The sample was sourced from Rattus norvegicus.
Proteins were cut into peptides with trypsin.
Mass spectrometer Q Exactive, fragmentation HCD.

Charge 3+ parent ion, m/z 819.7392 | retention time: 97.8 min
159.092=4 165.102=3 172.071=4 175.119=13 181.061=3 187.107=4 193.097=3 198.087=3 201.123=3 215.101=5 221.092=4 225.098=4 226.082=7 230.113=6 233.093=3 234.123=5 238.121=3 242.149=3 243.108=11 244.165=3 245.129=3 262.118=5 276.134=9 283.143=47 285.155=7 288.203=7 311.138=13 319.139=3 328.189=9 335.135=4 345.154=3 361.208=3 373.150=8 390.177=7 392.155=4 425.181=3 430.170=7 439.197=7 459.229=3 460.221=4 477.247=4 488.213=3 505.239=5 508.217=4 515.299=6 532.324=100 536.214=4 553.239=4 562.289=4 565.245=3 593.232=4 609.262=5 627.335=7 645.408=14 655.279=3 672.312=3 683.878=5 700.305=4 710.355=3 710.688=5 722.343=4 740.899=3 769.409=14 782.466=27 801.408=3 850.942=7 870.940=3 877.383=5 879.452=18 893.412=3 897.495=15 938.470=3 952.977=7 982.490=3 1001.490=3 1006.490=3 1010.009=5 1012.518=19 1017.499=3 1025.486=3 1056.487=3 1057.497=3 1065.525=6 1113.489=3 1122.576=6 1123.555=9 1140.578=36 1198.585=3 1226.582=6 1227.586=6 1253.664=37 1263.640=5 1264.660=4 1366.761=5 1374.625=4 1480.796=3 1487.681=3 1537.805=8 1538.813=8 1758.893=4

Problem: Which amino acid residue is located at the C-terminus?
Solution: Residue: arginine (R).

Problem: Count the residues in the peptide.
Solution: 20 residues long.

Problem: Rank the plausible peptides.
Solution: YFQNFGYGNIIQDDHIPFLR (99%)

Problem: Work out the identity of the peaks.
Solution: int GN at 172.071, y1 at 175.119, int GY-CO at 193.097, int GY at 221.092, int NF-CO at 234.123, int IQ at 242.149, int QN at 243.108, int PF at 245.129, int NF at 262.118, int FQ at 276.134, a2 at 283.143, int GNI at 285.155, y2 at 288.203, b2 at 311.138, int NFG at 319.139, int YGN at 335.135, int FQN at 390.177, int GYGN at 392.155, int FGYG at 425.181, b3 at 439.197, y4-NH3 at 515.299, y4 at 532.324, b4-NH3 at 536.214, b4 at 553.239, y10 2+ at 627.335, y5 at 645.408, a5 at 672.312, y11 2+ at 683.878, b5 at 700.305, y12 2+ at 740.899, y13 2+ at 769.409, y6 at 782.466, y14 2+ at 850.942, y15-NH3 2+ at 870.940, y15 2+ at 879.452, y7 at 897.495, y16 2+ at 952.977, y17-NH3 2+ at 1001.490, y17 2+ at 1010.009, y8 at 1012.518, y18-NH3 2+ at 1065.525, y9-H2O at 1122.576, y9-NH3 at 1123.555, y9 at 1140.578, y10 at 1253.664, y12 at 1480.796, y13 at 1537.805, y13 13C at 1538.813

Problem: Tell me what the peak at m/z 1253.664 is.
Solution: At m/z 1253.664: y10, corresponding to the last 10 residues (IQDDHIPFLR), charge 1+.